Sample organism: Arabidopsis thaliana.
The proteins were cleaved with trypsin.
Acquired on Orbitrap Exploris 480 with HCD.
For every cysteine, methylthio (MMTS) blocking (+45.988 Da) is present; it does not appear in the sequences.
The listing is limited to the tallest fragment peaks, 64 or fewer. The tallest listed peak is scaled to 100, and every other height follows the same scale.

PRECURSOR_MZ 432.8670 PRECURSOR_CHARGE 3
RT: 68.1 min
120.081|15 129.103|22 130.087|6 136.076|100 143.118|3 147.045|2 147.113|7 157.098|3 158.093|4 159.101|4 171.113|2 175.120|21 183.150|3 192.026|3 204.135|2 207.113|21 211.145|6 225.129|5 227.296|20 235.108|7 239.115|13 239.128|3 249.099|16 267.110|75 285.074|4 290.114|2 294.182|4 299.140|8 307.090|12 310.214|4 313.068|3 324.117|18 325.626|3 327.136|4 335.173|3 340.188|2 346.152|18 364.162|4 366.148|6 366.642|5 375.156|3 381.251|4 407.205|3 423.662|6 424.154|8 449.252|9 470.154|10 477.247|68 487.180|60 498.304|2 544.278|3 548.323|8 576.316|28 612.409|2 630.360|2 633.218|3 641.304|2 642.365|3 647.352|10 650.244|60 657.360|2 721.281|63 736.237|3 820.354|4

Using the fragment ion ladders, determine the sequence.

Since the precursor at m/z 432.8670 has charge 3+, its neutral mass is 1295.579 Da.

y series from the C-terminal end, starting value H2O + H+ (19.018):
y1 175.120: +156.102 = R
y2 324.117: +148.997 = C(+45.99)
y3 487.180: +163.063 = Y
y4 650.244: +163.064 = Y
y5 721.281: +71.037 = A
y6 820.354: +99.073 = V
Beyond the last y ion, up to the whole peptide (MH+): 476.23 = an unread stretch

b ladder, starting at 1.007 for a proton, read from the N-terminus:
b2 267.110: +266.103 = a gap, perhaps E + H
b3 364.162: +97.052 = P
b4 477.247: +113.085 = L/I
b5 576.316: +99.069 = V
b6 647.352: +71.036 = A

From these steps alone: <gap 266.103>PLVAYYCR. L = Leu or Ile.

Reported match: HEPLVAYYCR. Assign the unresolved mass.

The gap of 266.103 is HE, calculated 266.102.
Its calculated mass is 1295.579 Da, and the precursor gives 1295.579.

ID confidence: firm
Fragment matches: [(136.076, "imm Y"), (143.118, "internal VA-CO"), (158.093, "y1-NH3"), (171.113, "internal VA"), (175.120, "y1"), (183.150, "internal PL-CO"), (207.113, "internal AY-CO"), (211.145, "internal PL"), (235.108, "internal AY"), (239.115, "a2"), (239.128, "b4^2"), (249.099, "b2-H2O"), (267.110, "b2"), (285.074, "internal YC-CO"), (299.140, "internal YY-CO"), (307.090, "y2-NH3"), (310.214, "internal PLV"), (313.068, "internal YC"), (324.117, "y2"), (325.626, "y4^2"), (327.136, "internal YY"), (340.188, "internal EPL"), (346.152, "b3-H2O"), (364.162, "b3"), (381.251, "internal PLVA"), (449.252, "a4"), (470.154, "y3-NH3"), (477.247, "b4"), (487.180, "y3"), (548.323, "a5"), (576.316, "b5"), (633.218, "y4-NH3"), (647.352, "b6"), (650.244, "y4"), (721.281, "y5"), (820.354, "y6")]